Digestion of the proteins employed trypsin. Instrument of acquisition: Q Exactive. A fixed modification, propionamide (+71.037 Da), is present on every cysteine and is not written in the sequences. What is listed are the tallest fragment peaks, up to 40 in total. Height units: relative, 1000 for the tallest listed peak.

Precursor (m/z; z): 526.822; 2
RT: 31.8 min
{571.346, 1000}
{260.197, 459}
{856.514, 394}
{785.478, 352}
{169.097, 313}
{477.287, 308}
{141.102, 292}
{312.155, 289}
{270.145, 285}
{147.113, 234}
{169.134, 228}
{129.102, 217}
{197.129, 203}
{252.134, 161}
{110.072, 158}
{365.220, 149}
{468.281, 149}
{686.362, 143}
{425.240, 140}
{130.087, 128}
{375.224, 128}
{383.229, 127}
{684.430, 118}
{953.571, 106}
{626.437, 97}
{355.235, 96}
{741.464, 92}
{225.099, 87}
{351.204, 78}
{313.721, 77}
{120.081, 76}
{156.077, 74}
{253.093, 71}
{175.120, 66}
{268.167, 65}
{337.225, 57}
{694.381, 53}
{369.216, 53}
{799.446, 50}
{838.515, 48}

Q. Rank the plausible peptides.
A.
1. VPATIPVDLK [0.99]

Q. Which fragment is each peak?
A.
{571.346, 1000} y5
{260.197, 459} y2
{856.514, 394} y8
{785.478, 352} y7
{169.097, 313} PA internal
{477.287, 308} y9++
{141.102, 292} PA-CO internal
{312.155, 289} PVD internal
{270.145, 285} PAT internal
{147.113, 234} y1
{169.134, 228} a2
{129.102, 217} y1-H2O
{197.129, 203} b2
{252.134, 161} PAT-H2O internal
{110.072, 158} unassigned
{365.220, 149} unassigned
{468.281, 149} y9-H2O++
{686.362, 143} unassigned
{425.240, 140} IPVD internal
{130.087, 128} y1-NH3
{375.224, 128} y3
{383.229, 127} PATI internal
{684.430, 118} y6
{953.571, 106} y9
{626.437, 97} unassigned
{355.235, 96} unassigned
{741.464, 92} unassigned
{225.099, 87} unassigned
{351.204, 78} b4-H2O
{313.721, 77} unassigned
{120.081, 76} unassigned
{156.077, 74} unassigned
{253.093, 71} unassigned
{175.120, 66} unassigned
{268.167, 65} b3
{337.225, 57} unassigned
{694.381, 53} unassigned
{369.216, 53} b4
{799.446, 50} unassigned
{838.515, 48} unassigned

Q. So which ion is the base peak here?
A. m/z: 571.346 | Ion: y5 | Description: the last 5 residues (PVDLK), charge 1+

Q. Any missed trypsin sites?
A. No, none.

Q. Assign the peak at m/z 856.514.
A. What appears at m/z 856.514 is y8, namely the last 8 residues (ATIPVDLK), charge 1+.